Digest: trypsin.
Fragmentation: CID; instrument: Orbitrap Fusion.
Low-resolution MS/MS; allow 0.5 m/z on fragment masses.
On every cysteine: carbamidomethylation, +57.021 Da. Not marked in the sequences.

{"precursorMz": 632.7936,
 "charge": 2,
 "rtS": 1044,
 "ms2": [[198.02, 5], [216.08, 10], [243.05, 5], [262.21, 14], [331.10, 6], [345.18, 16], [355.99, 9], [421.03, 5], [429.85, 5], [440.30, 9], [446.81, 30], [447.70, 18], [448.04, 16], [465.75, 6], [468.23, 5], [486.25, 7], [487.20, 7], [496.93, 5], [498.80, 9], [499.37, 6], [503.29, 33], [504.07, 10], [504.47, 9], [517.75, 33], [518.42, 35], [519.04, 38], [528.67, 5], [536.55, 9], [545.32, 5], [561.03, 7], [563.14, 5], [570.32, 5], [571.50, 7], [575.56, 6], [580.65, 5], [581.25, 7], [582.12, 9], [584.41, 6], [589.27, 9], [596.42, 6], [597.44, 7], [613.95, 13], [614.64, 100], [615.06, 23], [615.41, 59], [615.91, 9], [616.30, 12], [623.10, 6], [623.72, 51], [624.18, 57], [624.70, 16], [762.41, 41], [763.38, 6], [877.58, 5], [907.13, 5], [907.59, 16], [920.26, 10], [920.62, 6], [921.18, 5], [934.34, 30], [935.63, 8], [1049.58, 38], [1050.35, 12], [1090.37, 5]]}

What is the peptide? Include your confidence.
SKDGDSNTDVAR (0.99)

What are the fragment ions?
b2-H2O: 198.02
b2: 216.08
b3: 331.10
y3: 345.18
b5-NH3: 486.25
b5: 503.29
y11++: 589.27
precursor-H2O++: 624.18
y7: 762.41
y7 13C: 763.38
b9: 920.26
y9: 934.34
y10: 1049.58
b11: 1090.37

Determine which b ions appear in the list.
b2, b3, b5, b9 and b11.